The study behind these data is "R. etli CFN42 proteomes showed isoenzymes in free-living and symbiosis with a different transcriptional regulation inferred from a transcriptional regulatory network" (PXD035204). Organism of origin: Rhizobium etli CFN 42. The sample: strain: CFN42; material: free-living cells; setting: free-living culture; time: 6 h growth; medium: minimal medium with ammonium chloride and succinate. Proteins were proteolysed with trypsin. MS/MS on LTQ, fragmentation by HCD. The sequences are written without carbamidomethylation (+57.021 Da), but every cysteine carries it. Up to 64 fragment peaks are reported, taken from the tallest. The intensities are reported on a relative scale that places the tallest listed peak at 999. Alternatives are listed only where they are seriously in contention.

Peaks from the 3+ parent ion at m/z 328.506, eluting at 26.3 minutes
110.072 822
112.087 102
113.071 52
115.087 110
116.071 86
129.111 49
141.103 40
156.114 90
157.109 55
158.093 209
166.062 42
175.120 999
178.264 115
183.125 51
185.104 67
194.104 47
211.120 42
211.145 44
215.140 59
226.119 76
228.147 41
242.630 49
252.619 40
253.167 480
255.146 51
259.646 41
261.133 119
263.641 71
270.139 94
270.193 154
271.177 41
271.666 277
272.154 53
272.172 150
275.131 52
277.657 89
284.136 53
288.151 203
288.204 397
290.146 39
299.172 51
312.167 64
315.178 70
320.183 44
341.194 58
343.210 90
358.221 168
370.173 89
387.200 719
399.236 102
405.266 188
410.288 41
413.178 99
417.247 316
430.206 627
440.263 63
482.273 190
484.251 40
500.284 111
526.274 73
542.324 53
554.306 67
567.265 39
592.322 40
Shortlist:
1) RASDHEIR 0.99
Theoretical neutral mass: 982.4944 Da
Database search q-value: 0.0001
Source protein: Blue-light-activated histidine kinase (cheRf, Q2JZL7)
Species: Rhizobium etli
Peak identities:
110.072 822 "immonium H"
112.087 102 "immonium R-17"
113.071 52 "n/a"
115.087 110 "n/a"
116.071 86 "n/a"
129.111 49 "n/a"
141.103 40 "n/a"
156.114 90 "n/a"
157.109 55 "y1-18"
158.093 209 "b3(2+)"
166.062 42 "n/a"
175.120 999 "y1"
178.264 115 "n/a"
183.125 51 "n/a"
185.104 67 "n/a"
194.104 47 "n/a"
211.120 42 "b2-17"
211.145 44 "n/a"
215.140 59 "n/a"
226.119 76 "n/a"
228.147 41 "b2"
242.630 49 "n/a"
252.619 40 "n/a"
253.167 480 "n/a"
255.146 51 "n/a"
259.646 41 "n/a"
261.133 119 "n/a"
263.641 71 "n/a"
270.139 94 "n/a"
270.193 154 "y2-18"
271.177 41 "y2-17"
271.666 277 "n/a"
272.154 53 "n/a"
272.172 150 "n/a"
275.131 52 "b5-18(2+)"
277.657 89 "y4(2+)"
284.136 53 "b5(2+)"
288.151 203 "n/a"
288.204 397 "y2"
290.146 39 "n/a"
299.172 51 "n/a"
312.167 64 "n/a"
315.178 70 "b3"
320.183 44 "n/a"
341.194 58 "n/a"
343.210 90 "n/a"
358.221 168 "n/a"
370.173 89 "y6-17(2+)"
387.200 719 "n/a"
399.236 102 "y3-18"
405.266 188 "n/a"
410.288 41 "n/a"
413.178 99 "b4-17"
417.247 316 "y3"
430.206 627 "b4"
440.263 63 "n/a"
482.273 190 "n/a"
484.251 40 "n/a"
500.284 111 "n/a"
526.274 73 "n/a"
542.324 53 "n/a"
554.306 67 "y4"
567.265 39 "b5"
592.322 40 "n/a"